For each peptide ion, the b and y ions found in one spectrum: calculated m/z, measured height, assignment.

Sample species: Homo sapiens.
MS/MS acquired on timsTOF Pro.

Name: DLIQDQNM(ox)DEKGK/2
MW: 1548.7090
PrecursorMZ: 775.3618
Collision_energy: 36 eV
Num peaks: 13
229.118 59 b2
342.202 67 b3
461.272 100 y4
576.299 18 y5
713.346 28 b6
723.334 53 y6
837.377 19 y7
965.436 40 y8
974.425 28 b8
1080.463 9 y9
1208.521 27 y10
1218.494 11 b10
1403.611 20 b12

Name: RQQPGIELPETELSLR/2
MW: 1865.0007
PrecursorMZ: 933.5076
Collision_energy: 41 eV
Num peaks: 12
285.167 43 b2
288.203 18 y2
413.226 100 b3
488.319 78 y4
617.362 35 y5
680.384 96 b6
718.409 81 y6
809.426 51 b7
922.510 87 b8
944.505 37 y8
1057.589 56 y9
1378.696 69 b12

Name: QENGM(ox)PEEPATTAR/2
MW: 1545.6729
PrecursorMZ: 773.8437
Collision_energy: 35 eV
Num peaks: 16
258.108 32 b2
347.204 31 y3
372.151 6 b3
429.173 16 b4
448.251 57 y4
519.289 37 y5
576.208 40 b5
616.341 100 y6
745.384 15 y7
874.427 24 y8
931.346 26 b8
971.479 78 y9
1118.515 23 y10
1175.536 23 y11
1200.484 22 b11
1289.579 23 y12

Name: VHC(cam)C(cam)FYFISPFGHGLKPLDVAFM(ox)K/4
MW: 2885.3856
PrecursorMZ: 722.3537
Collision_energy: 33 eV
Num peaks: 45
221.112 10 y3^2+
237.135 19 b2
294.148 28 y2
306.165 13 y5^2+
352.636 14 b5^2+
397.165 56 b3
434.167 25 b6^2+
441.217 28 y3
468.747 34 y8^2+
507.702 36 b7^2+
512.254 39 y4
532.794 15 y9^2+
557.196 39 b4
564.244 38 b8^2+
589.336 14 y10^2+
607.760 19 b9^2+
611.322 25 y5
617.847 20 y11^2+
656.286 20 b10^2+
686.376 26 y12^2+
704.264 100 b5
714.887 17 y13^2+
726.349 44 y6
788.421 30 y14^2+
826.860 11 b13^2+
836.948 94 y15^2+
839.433 11 y7
855.371 6 b14^2+
867.328 89 b6
880.464 59 y16^2+
911.913 6 b15^2+
936.486 31 y8
937.006 39 y17^2+
975.961 5 b16^2+
1010.540 32 y18^2+
1014.396 55 b7
1024.487 10 b17^2+
1064.581 8 y9
1092.072 10 y19^2+
1127.480 14 b8
1165.606 2 y20^2+
1177.665 6 y10
1214.512 5 b9
1234.686 2 y11
1245.621 7 y21^2+

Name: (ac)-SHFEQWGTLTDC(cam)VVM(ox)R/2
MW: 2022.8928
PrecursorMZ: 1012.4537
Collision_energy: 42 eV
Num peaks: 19
267.109 73 b2
322.154 100 y2
414.177 78 b3
421.223 69 y3
543.220 82 b4
671.278 90 b5
680.322 66 y5
795.349 49 y6
857.358 87 b6
896.396 61 y7
914.379 82 b7
1009.481 16 y8
1015.427 36 b8
1110.528 84 y9
1128.511 15 b9
1167.550 40 y10
1229.559 49 b10
1353.629 34 y11
1481.688 15 y12

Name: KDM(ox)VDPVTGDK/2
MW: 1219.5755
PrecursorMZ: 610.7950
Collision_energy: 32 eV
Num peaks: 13
244.129 57 b2
319.161 52 y3
420.209 58 y4
490.233 66 b4
519.277 40 y5
605.260 45 b5
616.330 100 y6
731.357 11 y7
801.381 47 b7
830.425 13 y8
902.429 12 b8
977.461 15 y9
1092.488 11 y10

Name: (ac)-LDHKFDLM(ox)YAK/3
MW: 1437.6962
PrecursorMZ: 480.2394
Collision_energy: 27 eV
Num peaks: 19
218.150 44 y2
342.179 46 b5^2+
381.213 100 y3
408.188 40 b3
456.235 56 b7^2+
516.265 24 y8^2+
528.249 44 y4
529.752 44 b8^2+
536.283 73 b4
584.795 97 y9^2+
641.333 72 y5
642.308 44 y10^2+
683.351 32 b5
756.360 78 y6
798.378 62 b6
903.428 60 y7
911.462 44 b7
1031.523 62 y8
1058.498 32 b8

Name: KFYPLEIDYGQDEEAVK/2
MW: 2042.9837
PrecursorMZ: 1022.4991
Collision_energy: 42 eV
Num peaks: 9
439.234 41 b3
446.261 44 y4
575.304 100 y5
778.413 47 b6
875.411 19 y8
891.497 33 b7
1006.524 36 b8
1038.474 33 y9
1266.585 7 y11

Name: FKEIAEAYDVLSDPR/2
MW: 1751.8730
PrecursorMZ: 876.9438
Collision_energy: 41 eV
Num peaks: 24
272.172 100 y2
276.171 20 b2
387.199 22 y3
405.213 19 b3
474.231 17 y4
518.297 14 b4
587.315 19 y5
589.334 31 b5
686.383 15 y6
718.377 19 b6
789.414 16 b7
801.410 8 y7
952.477 14 b8
964.473 17 y8
1035.510 17 y9
1067.504 6 b9
1164.553 14 y10
1166.573 5 b10
1235.590 14 y11
1279.657 7 b11
1348.674 7 y12
1366.689 7 b12
1477.717 5 y13
1481.716 2 b13

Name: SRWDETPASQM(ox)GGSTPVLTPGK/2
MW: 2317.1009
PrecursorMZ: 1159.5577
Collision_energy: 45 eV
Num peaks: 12
204.134 47 y2
301.187 76 y3
402.235 100 y4
545.247 100 b4
674.289 17 b5
711.440 44 y7
775.337 45 b6
943.427 48 b8
1158.517 88 b10
1160.598 17 y12
1506.628 15 b14
1543.778 74 y16

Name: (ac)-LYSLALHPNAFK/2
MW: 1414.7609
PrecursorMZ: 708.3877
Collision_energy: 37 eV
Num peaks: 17
319.165 38 b2
365.218 20 y3
406.197 71 b3
479.261 37 y4
519.281 38 b4
576.314 100 y5
590.318 46 b5
703.403 35 b6
713.373 59 y6
826.457 19 y7
840.461 12 b7
897.494 22 y8
1010.578 30 y9
1097.610 66 y10
1122.594 12 b10
1260.674 39 y11
1269.663 12 b11

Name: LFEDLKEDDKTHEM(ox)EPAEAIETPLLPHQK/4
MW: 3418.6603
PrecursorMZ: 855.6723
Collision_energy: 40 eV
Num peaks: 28
261.160 36 b2
275.171 51 y2
412.230 45 y3
416.756 42 y7^2+
467.279 52 y8^2+
505.229 30 b4
509.283 62 y4
618.313 45 b5
622.367 31 y5
623.861 15 y11^2+
735.451 39 y6
746.408 20 b6
832.504 100 y7
875.451 29 b7
933.552 33 y8
938.917 79 b15^2+
987.443 52 b16^2+
1022.962 48 b17^2+
1043.517 27 y18^2+
1062.594 33 y9
1087.483 86 b18^2+
1123.002 57 b19^2+
1175.678 30 y10
1179.544 36 b20^2+
1244.065 68 b21^2+
1246.715 9 y11
1294.589 18 b22^2+
1515.740 8 y26^2+

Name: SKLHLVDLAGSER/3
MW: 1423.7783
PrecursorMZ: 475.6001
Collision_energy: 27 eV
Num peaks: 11
304.162 78 y2
339.719 100 b6^2+
397.232 65 b7^2+
448.215 72 y4
466.277 67 b4
519.252 93 y5
579.361 53 b5
632.336 44 y6
793.457 61 b7
846.432 35 y8
959.516 22 y9

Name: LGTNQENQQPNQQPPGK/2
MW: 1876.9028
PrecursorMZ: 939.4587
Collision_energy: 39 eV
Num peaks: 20
301.187 35 y3
386.203 11 b4
398.240 100 y4
514.262 5 b5
526.298 19 y5
643.305 14 b6
654.357 14 y6
757.348 7 b7
768.400 4 y7
865.453 42 y8
885.406 10 b8
993.511 11 y9
1013.465 18 b9
1110.517 10 b10
1121.570 5 y10
1224.560 17 b11
1235.613 8 y11
1364.655 4 y12
1480.677 12 b13
1492.714 9 y13